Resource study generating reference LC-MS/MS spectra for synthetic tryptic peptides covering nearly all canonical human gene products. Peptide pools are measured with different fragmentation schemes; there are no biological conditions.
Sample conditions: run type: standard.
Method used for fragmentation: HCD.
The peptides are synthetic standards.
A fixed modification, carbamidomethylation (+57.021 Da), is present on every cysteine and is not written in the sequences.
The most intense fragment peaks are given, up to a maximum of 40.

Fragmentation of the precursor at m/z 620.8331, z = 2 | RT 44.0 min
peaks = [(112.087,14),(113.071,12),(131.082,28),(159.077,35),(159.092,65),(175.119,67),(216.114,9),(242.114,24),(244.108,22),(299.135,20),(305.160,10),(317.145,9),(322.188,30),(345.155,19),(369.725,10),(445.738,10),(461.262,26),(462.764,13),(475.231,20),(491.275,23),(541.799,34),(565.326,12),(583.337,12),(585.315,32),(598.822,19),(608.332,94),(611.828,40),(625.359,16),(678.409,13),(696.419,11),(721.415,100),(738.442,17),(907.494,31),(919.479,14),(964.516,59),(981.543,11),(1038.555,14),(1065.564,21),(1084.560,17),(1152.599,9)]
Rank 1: ASTGWLFRFR
Match probability: 99%
Could also be: none found
Modified residues: none
Calculated monoisotopic mass: 1239.6513 Da
Precursor error: +0.3 ppm
Neutral mass: 1239.652 Da
Fragment ions:
y1: 175.12
y2: 322.19
y4: 625.36
y5: 738.44
y5(2+): 369.73
y6(2+): 462.76
y7: 981.54
y7(2+): 491.28
y8(2+): 541.80
y9(2+): 585.32
b2: 159.08
b4: 317.15
b8: 919.48
y2-NH3: 305.16
y3-NH3: 461.26
y4-NH3: 608.33
y5-NH3: 721.42
y6-NH3: 907.49
y7-NH3: 964.52
y8-NH3: 1065.56
y9-NH3: 1152.60
b3-H2O: 242.11
b4-H2O: 299.14
a2: 131.08
prec-H2O(2+): 611.83
int GW-CO: 216.11
int GW: 244.11
int TGW: 345.16
Imm-R-NH3: 112.09
Imm-W: 159.09